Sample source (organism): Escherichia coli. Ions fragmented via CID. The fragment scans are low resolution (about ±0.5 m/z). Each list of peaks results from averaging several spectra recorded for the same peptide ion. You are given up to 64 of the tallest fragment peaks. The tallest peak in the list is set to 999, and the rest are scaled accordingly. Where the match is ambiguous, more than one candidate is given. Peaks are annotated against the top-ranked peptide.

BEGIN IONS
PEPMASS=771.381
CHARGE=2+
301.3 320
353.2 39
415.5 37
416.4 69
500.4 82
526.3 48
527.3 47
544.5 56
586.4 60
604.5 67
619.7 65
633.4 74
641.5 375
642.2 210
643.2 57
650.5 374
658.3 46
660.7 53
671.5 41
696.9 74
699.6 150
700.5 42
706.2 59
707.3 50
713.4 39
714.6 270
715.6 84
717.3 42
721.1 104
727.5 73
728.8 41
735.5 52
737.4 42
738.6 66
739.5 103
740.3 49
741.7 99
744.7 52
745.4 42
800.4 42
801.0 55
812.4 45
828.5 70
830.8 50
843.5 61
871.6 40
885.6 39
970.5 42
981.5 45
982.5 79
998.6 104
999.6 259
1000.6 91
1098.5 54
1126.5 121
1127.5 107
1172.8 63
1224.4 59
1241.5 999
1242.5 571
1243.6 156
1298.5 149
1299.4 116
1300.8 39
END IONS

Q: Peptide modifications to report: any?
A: No modifications to list.

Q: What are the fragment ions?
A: y3 +GPK 301.3, y4 +D 416.4, y5 +Q 544.5, y7 +GL 714.6, y8 +E 843.5, y9 +R 999.6, y9²⁺ 500.4, y11²⁺ +GD 586.4, y12²⁺ +Q 650.5, b6 699.6, b7 +E 828.5, b8 +G 885.6, b9 +L 998.6, b10 +Q 1126.5, b11 +D 1241.5, b12 +G 1298.5, y9-NH3 982.5, b3-H2O 353.2, a6 671.5, b6+i 700.5, y7+i 715.6, y9+i 1000.6, b10+i 1127.5, b11+i 1242.5, b12+i 1299.4

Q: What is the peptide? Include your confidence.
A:
* LEQGDREGLQDGPK (confident, 99%)

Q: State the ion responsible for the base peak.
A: The ion observed at m/z 1241.5 is b11. It represents the first 11 residues (LEQGDREGLQD), charge 1+.

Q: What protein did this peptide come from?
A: Proline/betaine transporter (proP, P0C0L7), residues 234 to 247.